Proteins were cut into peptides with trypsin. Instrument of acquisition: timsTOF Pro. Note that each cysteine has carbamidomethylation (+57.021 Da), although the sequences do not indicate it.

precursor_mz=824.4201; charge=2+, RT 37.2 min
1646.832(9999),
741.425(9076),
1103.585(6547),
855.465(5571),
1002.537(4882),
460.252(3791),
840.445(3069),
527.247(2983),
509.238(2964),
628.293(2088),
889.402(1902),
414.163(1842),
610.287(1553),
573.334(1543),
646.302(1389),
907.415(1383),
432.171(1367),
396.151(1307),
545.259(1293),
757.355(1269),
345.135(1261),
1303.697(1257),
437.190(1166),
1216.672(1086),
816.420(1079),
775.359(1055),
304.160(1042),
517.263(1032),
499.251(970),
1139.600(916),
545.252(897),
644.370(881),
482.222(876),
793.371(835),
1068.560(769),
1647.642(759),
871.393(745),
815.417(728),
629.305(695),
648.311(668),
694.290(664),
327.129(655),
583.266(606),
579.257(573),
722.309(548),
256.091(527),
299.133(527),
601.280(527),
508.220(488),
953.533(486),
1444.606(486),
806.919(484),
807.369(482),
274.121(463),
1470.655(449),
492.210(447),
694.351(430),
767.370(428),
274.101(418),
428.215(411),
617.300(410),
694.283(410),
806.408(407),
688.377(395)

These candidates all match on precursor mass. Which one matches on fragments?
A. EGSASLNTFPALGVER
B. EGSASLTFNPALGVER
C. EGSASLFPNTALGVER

Answer: B
Matches (b and y ions) = 13 for A, 17 for B and 11 for C.

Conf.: secure, 99%
Explained peaks: [(256.091, "b3-H2O"), (274.101, "b3"), (304.160, "y2"), (327.129, "b4-H2O"), (345.135, "b4"), (414.163, "b5-H2O"), (432.171, "b5"), (460.252, "y4"), (517.263, "a6"), (527.247, "b6-H2O"), (545.259, "b6"), (573.334, "y5"), (628.293, "b7-H2O"), (644.370, "y6"), (646.302, "b7"), (741.425, "y7"), (775.359, "b8-H2O"), (793.371, "b8"), (815.417, "precursor-H2O++"), (855.465, "y8"), (889.402, "b9-H2O"), (907.415, "b9"), (1002.537, "y9"), (1103.585, "y10"), (1216.672, "y11"), (1303.697, "y12")]